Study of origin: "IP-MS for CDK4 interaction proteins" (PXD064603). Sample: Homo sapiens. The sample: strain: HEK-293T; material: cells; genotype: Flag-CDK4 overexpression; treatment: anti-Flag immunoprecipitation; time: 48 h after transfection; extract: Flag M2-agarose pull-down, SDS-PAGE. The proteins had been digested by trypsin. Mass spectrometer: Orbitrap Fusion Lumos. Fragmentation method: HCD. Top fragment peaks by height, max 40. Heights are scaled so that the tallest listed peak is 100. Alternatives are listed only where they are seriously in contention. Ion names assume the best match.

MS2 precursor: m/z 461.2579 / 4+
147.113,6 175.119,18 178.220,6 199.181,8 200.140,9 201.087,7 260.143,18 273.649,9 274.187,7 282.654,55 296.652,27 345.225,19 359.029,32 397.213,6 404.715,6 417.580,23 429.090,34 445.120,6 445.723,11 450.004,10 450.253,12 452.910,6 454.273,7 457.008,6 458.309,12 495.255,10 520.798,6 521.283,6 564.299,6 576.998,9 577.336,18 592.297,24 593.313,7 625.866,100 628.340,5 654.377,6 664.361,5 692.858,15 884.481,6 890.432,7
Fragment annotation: 175.119 y1, 274.187 y2, 345.225 y3, 458.309 y4, 884.481 y8, 520.798 y9²⁺, 577.336 y10²⁺, 625.866 y11²⁺, 417.580 y11³⁺, 592.297 b6, 296.652 b6²⁺, 628.340 b12²⁺, 692.858 b13²⁺, 564.299 a6, 201.087 EA internal
Candidate: GGSRPHPLRPEAELAVR, confident
Formula: C79H132N28O23; Calculated monoisotopic mass: 1841.0020 Da; Intensity explained: 50%; Bond coverage: 9 of 16; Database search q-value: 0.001; Peptide ends: one end was not made by the enzyme; Order not fixed by the main ion series: G1-H6, P10-A12